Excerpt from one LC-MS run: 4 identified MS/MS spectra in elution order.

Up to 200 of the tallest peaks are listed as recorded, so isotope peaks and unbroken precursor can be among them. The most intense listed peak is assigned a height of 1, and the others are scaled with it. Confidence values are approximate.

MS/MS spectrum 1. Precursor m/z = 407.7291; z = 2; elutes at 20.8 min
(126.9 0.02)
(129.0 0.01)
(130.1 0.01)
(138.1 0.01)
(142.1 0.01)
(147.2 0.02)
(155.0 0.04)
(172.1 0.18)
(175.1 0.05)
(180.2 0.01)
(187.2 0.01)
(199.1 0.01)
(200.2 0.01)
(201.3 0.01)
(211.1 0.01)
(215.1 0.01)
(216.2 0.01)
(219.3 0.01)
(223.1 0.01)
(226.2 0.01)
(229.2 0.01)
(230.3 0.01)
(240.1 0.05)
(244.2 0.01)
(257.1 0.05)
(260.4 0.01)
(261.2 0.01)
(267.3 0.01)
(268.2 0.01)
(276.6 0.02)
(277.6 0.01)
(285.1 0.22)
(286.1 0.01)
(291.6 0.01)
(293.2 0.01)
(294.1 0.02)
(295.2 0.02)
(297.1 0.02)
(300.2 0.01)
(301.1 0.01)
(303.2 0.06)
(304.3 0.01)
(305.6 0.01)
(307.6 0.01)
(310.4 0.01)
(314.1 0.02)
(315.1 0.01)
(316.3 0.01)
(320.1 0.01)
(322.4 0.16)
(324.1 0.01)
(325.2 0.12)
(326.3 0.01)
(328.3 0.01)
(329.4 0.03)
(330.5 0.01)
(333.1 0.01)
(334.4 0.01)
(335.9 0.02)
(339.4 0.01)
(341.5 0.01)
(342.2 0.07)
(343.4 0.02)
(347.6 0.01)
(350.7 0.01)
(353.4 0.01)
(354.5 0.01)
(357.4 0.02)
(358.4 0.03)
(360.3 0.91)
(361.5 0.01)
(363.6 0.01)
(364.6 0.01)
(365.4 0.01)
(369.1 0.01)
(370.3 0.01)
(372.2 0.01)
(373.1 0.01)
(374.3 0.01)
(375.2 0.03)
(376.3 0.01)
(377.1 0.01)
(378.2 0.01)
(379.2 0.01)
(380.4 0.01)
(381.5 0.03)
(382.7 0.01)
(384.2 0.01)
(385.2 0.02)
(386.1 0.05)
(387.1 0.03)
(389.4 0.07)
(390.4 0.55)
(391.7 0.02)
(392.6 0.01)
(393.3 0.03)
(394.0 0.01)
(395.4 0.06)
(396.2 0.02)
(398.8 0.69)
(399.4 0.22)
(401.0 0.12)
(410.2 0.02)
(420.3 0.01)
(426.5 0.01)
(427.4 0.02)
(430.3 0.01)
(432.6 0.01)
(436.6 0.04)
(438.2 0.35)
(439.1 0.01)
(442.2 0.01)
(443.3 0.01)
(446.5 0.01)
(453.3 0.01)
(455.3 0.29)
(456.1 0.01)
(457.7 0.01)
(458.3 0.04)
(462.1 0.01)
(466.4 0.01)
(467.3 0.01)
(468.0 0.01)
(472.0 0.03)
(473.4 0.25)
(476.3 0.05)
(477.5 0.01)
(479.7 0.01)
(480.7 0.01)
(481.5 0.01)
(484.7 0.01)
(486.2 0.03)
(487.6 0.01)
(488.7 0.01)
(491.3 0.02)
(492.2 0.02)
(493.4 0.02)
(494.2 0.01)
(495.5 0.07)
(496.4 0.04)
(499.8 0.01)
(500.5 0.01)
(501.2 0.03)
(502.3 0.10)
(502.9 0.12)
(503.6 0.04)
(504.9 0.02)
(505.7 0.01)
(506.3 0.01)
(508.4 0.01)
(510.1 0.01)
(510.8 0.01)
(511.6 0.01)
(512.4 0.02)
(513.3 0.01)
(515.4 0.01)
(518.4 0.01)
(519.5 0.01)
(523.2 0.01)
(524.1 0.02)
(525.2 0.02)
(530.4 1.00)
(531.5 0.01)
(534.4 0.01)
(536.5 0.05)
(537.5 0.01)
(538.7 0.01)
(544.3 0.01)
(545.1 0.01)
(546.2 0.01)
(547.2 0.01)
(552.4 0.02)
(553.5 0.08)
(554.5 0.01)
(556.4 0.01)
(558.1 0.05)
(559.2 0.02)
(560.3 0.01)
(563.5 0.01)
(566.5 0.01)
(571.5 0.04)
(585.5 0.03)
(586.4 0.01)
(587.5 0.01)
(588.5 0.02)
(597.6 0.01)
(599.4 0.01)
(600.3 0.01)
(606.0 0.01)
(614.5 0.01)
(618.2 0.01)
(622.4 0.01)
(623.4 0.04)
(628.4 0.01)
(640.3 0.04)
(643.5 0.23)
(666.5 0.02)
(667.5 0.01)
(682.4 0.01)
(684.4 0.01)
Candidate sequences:
  GNLGLGQR, 0.99
Backbone bonds with an ion: 6 of 7
Interpreted peaks:
530.4,y5
360.3,y3
398.8,precursor-H2O^2+
455.3,b5
473.4,y4
643.5,y6
285.1,b3
172.1,b2
322.4,y6^2+
325.2,b4-NH3
303.2,y2
175.1,y1
623.4,b7-NH3
640.3,b7
155.0,b2-NH3
456.1,b5 isotope
361.5,y3 isotope
531.5,y5 isotope

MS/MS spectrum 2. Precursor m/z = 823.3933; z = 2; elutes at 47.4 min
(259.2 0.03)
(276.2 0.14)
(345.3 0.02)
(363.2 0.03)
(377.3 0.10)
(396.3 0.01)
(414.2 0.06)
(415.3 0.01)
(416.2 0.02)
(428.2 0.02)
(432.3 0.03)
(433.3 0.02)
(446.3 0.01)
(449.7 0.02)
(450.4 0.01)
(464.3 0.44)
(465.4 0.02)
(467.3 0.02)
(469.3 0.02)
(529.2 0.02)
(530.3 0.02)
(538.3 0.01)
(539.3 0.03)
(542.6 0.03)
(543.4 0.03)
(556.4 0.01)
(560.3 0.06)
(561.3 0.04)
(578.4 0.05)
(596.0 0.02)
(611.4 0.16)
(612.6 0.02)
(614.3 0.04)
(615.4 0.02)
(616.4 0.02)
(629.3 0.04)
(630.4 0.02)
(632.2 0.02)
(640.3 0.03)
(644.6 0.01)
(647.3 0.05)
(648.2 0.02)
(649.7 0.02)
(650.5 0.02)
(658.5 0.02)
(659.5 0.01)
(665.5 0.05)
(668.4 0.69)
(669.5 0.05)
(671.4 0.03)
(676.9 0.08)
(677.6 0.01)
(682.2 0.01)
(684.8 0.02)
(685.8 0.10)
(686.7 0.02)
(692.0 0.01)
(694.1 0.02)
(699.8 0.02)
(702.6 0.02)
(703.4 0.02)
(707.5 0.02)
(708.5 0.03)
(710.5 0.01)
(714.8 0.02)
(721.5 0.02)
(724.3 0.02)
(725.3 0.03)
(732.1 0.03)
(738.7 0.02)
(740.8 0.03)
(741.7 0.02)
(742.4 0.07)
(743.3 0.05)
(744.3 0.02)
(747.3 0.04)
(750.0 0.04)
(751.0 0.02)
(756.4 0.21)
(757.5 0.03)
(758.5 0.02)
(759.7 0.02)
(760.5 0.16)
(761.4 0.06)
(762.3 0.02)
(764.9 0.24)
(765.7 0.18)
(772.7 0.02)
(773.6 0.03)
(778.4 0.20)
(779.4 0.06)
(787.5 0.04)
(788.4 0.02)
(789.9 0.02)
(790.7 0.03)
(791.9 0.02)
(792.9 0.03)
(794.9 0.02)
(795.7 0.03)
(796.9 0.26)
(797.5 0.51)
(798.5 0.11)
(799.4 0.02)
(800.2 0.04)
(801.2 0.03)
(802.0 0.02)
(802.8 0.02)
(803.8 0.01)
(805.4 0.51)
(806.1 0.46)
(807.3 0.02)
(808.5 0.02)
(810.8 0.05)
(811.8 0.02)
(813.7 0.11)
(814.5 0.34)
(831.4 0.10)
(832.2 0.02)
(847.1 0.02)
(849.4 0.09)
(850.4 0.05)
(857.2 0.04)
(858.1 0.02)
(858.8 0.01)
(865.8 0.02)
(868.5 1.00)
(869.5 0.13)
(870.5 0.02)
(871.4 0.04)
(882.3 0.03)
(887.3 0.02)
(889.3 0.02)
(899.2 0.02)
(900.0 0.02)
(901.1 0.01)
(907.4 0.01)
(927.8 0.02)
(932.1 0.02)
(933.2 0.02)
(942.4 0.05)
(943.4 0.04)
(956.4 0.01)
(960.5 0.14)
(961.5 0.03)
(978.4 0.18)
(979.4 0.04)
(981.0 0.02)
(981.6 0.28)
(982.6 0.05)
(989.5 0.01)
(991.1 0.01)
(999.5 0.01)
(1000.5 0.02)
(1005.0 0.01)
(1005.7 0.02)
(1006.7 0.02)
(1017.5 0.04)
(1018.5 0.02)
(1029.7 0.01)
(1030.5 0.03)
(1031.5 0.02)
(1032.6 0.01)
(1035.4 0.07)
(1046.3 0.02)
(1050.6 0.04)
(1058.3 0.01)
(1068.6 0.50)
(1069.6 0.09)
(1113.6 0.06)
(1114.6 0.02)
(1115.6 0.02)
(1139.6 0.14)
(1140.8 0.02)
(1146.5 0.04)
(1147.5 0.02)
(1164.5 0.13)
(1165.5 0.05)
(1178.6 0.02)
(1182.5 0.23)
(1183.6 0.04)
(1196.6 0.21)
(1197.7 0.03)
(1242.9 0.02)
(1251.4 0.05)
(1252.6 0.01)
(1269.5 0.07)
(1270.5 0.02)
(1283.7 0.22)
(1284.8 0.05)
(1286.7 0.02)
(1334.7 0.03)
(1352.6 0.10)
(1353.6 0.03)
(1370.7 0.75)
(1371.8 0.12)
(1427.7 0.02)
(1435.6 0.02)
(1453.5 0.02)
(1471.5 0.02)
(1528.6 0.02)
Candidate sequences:
  FQSSGASLAEGFSTTR, 0.99
Backbone bonds with an ion: 12 of 15
Interpreted peaks:
868.5,y8
1370.7,y14
668.4,y6
797.5,y7
1068.6,y10
464.3,y4
814.5,precursor-H2O^2+
981.6,y9
1182.5,b12
1283.7,y13
1196.6,y12
778.4,b8
978.4,b10
760.5,b8-H2O
611.4,y5
1139.6,y11
960.5,b10-H2O
276.2,y2 or b2
869.5,y8 isotope
1164.5,b12-H2O
1371.8,y14 isotope
798.5,y7 isotope
377.3,y3
1352.6,b14-H2O or y14-H2O
685.8,y14^2+
831.4,b9-H2O
1069.6,y10 isotope
849.4,b9
676.9,y14-H2O^2+
560.3,b6-H2O
578.4,b6
1284.8,y13 isotope
982.6,y9 isotope
647.3,b7-H2O
665.5,b7
669.5,y6 isotope
1183.6,b12 isotope
1050.6,y10-H2O
979.4,b10 isotope
1017.5,b11-H2O
1197.7,y12 isotope
432.3,b4-H2O
363.2,b3
832.2,b9-H2O isotope
1140.8,y11 isotope
612.6,y5 isotope
465.4,y4 isotope

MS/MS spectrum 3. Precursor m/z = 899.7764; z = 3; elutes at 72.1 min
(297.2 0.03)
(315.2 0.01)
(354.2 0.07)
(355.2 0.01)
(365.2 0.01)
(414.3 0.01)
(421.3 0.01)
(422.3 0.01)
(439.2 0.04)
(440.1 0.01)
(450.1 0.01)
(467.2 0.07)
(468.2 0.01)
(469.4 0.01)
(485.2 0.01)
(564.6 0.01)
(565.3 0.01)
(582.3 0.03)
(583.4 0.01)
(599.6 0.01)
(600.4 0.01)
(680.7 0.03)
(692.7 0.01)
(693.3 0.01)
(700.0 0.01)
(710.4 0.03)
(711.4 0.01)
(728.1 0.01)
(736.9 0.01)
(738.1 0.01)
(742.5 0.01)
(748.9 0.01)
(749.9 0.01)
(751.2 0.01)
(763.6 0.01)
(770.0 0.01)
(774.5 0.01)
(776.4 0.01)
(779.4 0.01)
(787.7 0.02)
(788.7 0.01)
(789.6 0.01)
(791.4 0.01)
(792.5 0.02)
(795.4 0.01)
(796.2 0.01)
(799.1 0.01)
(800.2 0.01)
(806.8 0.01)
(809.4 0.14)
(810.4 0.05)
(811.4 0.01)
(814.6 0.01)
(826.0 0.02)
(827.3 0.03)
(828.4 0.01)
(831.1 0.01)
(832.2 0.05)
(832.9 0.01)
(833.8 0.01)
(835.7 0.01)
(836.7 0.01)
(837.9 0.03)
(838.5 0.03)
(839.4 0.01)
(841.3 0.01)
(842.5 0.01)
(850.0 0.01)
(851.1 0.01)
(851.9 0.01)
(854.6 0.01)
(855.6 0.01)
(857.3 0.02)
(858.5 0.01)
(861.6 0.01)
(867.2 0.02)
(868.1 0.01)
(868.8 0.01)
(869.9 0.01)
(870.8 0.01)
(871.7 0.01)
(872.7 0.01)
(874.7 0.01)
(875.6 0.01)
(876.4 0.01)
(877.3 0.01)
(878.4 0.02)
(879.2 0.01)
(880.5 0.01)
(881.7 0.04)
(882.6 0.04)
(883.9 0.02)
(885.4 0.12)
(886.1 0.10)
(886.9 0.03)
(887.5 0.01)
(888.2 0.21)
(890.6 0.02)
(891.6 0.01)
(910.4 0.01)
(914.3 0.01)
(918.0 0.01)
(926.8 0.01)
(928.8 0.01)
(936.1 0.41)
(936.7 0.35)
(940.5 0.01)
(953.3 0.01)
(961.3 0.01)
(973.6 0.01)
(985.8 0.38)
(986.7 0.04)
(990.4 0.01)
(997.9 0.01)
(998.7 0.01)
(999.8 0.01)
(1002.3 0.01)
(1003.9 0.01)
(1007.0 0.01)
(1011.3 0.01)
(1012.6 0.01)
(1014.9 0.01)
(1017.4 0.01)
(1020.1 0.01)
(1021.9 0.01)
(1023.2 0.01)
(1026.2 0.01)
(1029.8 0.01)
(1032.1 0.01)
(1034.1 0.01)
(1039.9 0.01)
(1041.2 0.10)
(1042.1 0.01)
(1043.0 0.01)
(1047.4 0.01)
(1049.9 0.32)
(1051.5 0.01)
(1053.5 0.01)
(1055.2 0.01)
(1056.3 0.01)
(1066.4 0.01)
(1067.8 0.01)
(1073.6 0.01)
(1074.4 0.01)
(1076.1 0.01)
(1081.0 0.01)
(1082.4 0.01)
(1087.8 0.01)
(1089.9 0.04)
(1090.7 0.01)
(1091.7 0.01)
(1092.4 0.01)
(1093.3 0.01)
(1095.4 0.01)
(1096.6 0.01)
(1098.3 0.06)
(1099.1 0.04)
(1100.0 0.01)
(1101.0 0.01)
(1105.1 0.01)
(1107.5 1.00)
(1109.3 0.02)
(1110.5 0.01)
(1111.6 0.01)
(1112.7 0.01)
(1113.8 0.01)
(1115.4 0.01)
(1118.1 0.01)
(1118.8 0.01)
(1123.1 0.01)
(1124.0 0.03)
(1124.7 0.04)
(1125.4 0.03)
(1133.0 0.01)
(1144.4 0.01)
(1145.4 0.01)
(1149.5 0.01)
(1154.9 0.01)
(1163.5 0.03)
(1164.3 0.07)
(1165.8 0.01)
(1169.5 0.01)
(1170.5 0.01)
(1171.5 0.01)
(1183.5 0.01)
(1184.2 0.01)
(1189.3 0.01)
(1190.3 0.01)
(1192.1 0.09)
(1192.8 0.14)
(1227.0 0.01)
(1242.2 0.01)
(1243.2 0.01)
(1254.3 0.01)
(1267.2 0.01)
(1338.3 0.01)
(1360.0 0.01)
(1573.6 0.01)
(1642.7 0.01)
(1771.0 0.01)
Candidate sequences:
  EGQGLDQVTPVTISEWSQFRYEK, 0.99
Backbone bonds with an ion: 10 of 22
Interpreted peaks:
1107.5,y18^2+
936.1,y15^2+
985.8,y16^2+
1049.9,y17^2+
809.4,b8-H2O
885.4,y14^2+
1192.1,y20^2+
354.2,b4-H2O
467.2,b5-H2O
439.2,y3
1124.7,b11
837.9,y21^3+
582.3,b6-H2O
1163.5,y19^2+
710.4,b7-H2O
297.2,b3-H2O
1125.4,y8-H2O
827.3,b8
787.7,y12^2+
468.2,b5-H2O isotope
583.4,b6-H2O isotope
828.4,b8 isotope
711.4,b7-H2O isotope
355.2,b4-H2O isotope
440.1,y3 isotope

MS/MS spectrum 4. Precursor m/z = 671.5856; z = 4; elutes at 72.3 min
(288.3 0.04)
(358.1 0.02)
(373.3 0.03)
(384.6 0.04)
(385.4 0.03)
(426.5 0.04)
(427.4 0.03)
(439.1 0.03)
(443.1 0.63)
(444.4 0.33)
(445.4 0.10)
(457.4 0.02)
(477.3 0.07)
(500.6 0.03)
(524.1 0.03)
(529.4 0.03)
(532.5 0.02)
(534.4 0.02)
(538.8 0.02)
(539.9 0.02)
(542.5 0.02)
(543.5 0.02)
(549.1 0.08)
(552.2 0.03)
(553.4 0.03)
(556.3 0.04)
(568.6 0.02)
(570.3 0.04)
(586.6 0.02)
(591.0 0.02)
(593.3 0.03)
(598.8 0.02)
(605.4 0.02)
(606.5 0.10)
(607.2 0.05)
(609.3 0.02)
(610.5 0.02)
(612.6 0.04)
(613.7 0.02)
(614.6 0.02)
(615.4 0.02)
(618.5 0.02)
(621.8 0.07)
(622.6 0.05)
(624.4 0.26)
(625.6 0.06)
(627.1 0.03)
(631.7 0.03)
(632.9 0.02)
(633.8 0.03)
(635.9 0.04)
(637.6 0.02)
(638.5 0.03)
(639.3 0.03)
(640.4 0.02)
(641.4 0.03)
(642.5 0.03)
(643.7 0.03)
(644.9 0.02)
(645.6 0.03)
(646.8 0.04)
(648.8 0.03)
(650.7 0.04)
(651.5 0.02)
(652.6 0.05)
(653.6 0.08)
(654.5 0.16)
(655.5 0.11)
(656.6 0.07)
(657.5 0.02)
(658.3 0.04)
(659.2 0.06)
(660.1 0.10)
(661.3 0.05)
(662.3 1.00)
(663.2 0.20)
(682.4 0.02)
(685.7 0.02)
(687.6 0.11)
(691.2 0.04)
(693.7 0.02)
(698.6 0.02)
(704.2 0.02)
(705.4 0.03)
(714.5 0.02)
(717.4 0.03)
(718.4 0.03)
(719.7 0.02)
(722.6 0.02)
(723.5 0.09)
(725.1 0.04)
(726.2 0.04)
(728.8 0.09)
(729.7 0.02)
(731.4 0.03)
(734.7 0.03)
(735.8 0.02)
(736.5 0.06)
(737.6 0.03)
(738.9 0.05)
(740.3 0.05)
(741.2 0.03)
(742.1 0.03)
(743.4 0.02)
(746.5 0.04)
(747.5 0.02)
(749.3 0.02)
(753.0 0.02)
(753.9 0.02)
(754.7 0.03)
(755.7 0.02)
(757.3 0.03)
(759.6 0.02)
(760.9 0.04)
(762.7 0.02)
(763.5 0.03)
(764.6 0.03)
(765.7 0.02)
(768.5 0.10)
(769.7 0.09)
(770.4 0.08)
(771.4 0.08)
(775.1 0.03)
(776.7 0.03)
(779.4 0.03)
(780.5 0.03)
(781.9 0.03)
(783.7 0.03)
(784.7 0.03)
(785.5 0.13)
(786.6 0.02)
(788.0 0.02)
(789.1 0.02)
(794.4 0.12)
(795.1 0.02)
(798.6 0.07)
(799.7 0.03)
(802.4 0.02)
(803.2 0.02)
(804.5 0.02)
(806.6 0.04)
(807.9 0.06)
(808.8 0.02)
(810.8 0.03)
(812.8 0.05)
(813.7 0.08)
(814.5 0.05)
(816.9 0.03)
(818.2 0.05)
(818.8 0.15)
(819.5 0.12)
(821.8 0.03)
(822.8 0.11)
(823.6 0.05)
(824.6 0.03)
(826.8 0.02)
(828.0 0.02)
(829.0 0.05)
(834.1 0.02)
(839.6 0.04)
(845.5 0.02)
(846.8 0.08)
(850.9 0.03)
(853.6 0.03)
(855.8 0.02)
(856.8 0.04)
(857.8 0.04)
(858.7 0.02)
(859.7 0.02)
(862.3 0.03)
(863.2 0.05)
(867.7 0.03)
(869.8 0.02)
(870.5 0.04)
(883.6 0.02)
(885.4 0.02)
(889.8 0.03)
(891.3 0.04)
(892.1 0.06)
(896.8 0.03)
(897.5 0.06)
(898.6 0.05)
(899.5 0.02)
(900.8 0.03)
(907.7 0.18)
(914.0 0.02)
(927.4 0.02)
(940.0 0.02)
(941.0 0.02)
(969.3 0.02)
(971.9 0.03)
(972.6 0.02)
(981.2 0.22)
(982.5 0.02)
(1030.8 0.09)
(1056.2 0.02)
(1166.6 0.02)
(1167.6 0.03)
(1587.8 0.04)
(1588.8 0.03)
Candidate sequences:
  VTANLIEVESDREMPEFVFTQTK, 0.90
Backbone bonds with an ion: 6 of 22
Interpreted peaks:
624.4,y5
981.2,b17^2+
907.7,b16^2+
785.5,b14-H2O^2+
794.4,b14^2+
723.5,y6
728.8,b13^2+
1030.8,b18^2+
549.1,y9^2+
477.3,y4
625.6,y5 isotope
870.5,y7
1587.8,b14
1588.8,b14 isotope

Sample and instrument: The sample comes from Magallana gigas. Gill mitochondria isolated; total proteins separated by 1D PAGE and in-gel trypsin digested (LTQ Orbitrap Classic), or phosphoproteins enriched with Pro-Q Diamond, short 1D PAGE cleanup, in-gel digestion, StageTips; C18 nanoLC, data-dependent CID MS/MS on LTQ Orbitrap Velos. Sample conditions: material: gill mitochondria. Digest: trypsin. Fragmentation was done with CID. The fragment scans are low resolution (about ±0.5 m/z).